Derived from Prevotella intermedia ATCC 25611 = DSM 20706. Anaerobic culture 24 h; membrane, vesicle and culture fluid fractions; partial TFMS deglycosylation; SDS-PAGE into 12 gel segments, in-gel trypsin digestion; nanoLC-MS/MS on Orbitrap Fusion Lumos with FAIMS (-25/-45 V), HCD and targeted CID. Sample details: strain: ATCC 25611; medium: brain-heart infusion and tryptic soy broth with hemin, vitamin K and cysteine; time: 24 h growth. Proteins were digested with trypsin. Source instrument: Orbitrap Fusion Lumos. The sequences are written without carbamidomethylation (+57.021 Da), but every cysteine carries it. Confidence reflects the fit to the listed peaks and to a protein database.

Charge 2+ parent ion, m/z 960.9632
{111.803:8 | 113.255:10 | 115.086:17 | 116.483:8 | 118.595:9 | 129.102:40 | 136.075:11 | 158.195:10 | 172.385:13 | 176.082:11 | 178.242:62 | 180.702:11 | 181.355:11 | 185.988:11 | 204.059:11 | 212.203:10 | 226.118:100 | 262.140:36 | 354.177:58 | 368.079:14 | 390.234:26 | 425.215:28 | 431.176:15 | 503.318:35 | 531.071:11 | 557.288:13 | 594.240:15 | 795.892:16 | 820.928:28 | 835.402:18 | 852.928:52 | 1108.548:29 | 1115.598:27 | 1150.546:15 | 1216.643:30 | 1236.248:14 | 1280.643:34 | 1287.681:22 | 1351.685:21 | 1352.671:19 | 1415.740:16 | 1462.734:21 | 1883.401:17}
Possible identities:
#1 DTPQQATATDM(ox)EILKDK 90%
Modified residues: oxidation on M11; Calculated monoisotopic mass: 1919.9146 Da; Share of listed intensity explained: 51%; Cleavages seen: 7 of 16; Measured neutral mass: 1919.912 Da; Residues the ladder does not order: D1-T2, P3-Q5, T7-A8, T9-I13, D16-K17
Peak identities: 262.14 -> y2; 390.23 -> y3; 503.32 -> y4; 1108.55 -> y9; 1280.64 -> y11; 1351.69 -> y12; 852.93 -> y15^2+; 129.10 -> y1-H2O; 1115.60 -> y10-CH4SO; 1216.64 -> y11-CH4SO; 1287.68 -> y12-CH4SO; 1415.74 -> y13-CH4SO; 795.89 -> y14-NH3^2+; 820.93 -> y15-CH4SO^2+; 354.18 -> internal PQQ; 425.22 -> internal PQQA